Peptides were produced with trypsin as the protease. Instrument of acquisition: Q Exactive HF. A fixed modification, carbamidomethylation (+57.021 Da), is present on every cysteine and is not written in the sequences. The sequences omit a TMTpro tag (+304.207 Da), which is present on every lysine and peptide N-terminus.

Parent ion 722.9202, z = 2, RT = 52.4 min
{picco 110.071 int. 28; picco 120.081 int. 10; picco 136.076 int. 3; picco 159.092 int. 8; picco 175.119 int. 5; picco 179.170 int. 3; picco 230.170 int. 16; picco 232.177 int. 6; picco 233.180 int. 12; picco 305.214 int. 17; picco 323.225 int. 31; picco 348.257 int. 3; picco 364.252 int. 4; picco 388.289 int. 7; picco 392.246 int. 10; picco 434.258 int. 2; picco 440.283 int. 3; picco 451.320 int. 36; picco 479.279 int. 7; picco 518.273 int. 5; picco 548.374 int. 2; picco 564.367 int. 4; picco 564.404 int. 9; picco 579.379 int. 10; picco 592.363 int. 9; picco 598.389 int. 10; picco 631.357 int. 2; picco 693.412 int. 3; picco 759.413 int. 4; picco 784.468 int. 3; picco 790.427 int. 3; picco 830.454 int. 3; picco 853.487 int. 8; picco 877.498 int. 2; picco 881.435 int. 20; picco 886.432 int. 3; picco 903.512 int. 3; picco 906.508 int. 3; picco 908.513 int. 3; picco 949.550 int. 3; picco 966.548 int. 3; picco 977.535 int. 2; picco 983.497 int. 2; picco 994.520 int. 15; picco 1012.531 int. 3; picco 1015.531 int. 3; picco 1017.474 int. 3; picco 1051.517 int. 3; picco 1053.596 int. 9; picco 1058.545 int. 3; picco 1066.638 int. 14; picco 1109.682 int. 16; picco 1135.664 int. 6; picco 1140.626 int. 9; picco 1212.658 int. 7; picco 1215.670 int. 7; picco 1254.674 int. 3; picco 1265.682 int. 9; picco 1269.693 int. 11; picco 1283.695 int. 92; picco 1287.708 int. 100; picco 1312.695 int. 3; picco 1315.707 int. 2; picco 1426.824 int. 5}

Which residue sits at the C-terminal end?
It is lysine (K).

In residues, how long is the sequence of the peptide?
Peptide length = 7 residues.

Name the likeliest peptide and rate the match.
SSLECLK
Certainty: 0.98
Could also be: none found

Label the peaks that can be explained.
451.320  y1
881.435  b5
305.214  tag ion
994.520  b6
392.246  b1
592.363  b3
564.404  y2
1053.596  y6
479.279  b2
564.367  a3
364.252  a1

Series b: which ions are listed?
b1, b2, b3, b5 and b6.

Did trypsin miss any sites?
It has none.

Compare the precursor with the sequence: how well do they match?
The computed m/z is 722.9199; the error is therefore +0.4 ppm.

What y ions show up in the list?
y1, y2 and y6.